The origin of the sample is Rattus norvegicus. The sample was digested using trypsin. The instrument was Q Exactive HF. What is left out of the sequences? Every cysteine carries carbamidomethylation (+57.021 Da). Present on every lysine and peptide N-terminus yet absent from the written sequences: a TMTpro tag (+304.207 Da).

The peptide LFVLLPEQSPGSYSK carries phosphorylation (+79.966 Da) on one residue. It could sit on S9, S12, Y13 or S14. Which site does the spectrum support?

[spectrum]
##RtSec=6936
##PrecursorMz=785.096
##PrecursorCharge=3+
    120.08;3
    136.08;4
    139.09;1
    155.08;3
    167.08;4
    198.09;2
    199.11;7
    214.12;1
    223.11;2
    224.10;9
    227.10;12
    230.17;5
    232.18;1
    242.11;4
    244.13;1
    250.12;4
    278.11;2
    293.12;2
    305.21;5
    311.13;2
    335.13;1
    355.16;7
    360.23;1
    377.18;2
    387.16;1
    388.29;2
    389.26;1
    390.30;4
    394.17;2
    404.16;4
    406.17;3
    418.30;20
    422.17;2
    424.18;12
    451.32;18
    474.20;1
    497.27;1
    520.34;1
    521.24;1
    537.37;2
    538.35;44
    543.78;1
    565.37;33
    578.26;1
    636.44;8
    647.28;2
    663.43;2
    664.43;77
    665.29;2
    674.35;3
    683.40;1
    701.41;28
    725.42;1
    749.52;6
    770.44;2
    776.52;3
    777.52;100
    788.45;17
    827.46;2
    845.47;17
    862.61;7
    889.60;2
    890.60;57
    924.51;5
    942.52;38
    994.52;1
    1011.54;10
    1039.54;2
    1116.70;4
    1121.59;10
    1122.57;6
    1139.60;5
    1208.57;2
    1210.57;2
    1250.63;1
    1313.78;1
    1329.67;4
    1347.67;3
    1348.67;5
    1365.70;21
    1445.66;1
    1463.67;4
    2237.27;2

y(4) at 788.45, y(5) at 845.47 and y(6) at 942.52 can be matched with the modification on S9, but not with it on S12. With the modification on S9 there is a fit to y(3) at 701.41, y(5) at 845.47 and y(6) at 942.52; with it on Y13 there is not. The signal assigned to y(2) at 538.35, y(3) at 701.41 and y(6) at 942.52 is compatible with S9 and not with S14. Site = S9; peptide = LFVLLPEQS(ph)PGSYSK.

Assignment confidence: 99%
Fragment annotation: 451.32: y(1), 538.35: y(2), 701.41: y(3), 788.45: y(4), 845.47: y(5), 942.52: y(6), 1463.67: y(10), 418.30: b(1), 565.37: b(2), 664.43: b(3), 777.52: b(4), 890.60: b(5), 1116.70: b(7), 520.34: y(2)-H2O, 683.40: y(3)-H2O, 770.44: y(4)-H2O, 827.46: y(5)-H2O, 924.51: y(6)-H2O, 1011.54: y(7)-H3PO4, 1139.60: y(8)-H3PO4, 1365.70: y(10)-H3PO4, 1445.66: y(10)-H2O, 1313.78: b(9)-H3PO4, 390.30: a(1), 537.37: a(2), 636.44: a(3), 749.52: a(4), 862.61: a(5), 155.08: PG internal, 199.11: PE-CO internal, 224.10: PGS-H2O internal, 227.10: PE internal, 242.11: PGS internal, 355.16: PEQ internal, 360.23: FVL internal, 120.08: immonium F, 136.08: immonium Y, 305.21: intact tag